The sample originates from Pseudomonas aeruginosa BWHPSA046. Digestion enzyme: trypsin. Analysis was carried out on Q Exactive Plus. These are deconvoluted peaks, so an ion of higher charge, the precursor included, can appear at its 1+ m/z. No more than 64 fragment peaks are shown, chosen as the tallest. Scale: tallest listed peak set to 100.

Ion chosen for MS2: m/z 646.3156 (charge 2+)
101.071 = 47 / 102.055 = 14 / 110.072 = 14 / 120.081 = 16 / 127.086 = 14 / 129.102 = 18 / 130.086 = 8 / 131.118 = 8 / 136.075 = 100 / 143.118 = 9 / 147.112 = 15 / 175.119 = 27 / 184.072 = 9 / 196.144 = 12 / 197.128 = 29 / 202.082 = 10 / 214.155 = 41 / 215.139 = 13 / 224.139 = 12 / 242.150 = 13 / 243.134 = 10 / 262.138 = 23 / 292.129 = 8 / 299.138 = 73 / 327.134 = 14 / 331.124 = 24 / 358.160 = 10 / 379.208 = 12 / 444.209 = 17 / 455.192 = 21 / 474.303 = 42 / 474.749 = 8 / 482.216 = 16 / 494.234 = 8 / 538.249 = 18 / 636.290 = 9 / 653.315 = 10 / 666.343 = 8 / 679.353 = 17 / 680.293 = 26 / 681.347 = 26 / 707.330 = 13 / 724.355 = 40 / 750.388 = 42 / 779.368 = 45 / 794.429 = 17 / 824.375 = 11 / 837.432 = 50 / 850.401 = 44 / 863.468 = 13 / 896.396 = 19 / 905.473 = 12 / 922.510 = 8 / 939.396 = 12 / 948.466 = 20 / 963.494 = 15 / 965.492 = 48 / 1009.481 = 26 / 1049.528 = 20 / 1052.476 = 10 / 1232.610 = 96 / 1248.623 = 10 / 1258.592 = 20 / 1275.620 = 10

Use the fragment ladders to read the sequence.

From precursor m/z 646.3156 and charge 2+, the neutral mass comes to 1290.617 Da.

y ions, from the C-terminus, starting at water plus a proton (19.018):
y1 175.119: +156.101 = R
y3 482.216: +307.097 = a gap that could be C(+57.02) + F
y4 653.315: +171.099 = K(+43.01)
y5 724.355: +71.040 = A
y6 837.432: +113.077 = L/I
y7 965.492: +128.060 = Q
What is left from the last y ion to MH+: 326.13 = possibly Y + Y

Start at 1.007 (a proton) and follow the b series from the N-terminus:
b2 327.134: +326.127 = possibly Y + Y
b3 455.192: +128.058 = Q

Partial sequence: [gap 326.127]QLAK[+43.0058][gap 307.097]R. Mass does not tell L from I, so L stands for either.

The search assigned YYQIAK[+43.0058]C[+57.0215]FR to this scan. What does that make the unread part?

YY weighs 326.127, for the gap of 326.127.
C[+57.0215]F weighs 307.099, for the gap of 307.097.
The whole peptide comes to 1290.618 Da, against 1290.617 measured.

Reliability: good, 90%
Explained peaks: y1 (175.119); y3 (482.216); y4 (653.315); y5 (724.355); y6 (837.432); y7 (965.492); b2 (327.134); b3 (455.192); y4-NH3 (636.290); y5-NH3 (707.330); y7-NH3 (948.466); a2 (299.138); Imm-Q (101.071); Imm-F (120.081); Imm-Y (136.075)